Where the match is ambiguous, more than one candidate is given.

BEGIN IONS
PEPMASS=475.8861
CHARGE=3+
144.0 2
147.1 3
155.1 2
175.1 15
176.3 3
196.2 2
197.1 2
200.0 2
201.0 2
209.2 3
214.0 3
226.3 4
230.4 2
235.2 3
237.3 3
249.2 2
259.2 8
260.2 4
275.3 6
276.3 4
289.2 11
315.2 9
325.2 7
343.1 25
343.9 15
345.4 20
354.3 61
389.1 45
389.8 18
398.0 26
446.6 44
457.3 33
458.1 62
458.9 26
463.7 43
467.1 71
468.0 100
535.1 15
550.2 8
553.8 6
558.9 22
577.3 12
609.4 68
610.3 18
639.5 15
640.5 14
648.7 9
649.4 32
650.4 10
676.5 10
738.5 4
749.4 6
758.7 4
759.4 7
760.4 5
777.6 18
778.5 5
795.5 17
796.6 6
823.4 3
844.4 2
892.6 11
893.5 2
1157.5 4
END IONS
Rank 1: not identified

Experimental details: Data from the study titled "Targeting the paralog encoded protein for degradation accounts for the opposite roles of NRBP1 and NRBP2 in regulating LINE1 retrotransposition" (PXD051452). The sample derives from Homo sapiens. Sample details: strain: MCF-7; material: cells; extract: immunoprecipitate, in-gel trypsin digest. The protease used was trypsin. Fragments were measured at unit resolution, so match them within 0.5 m/z.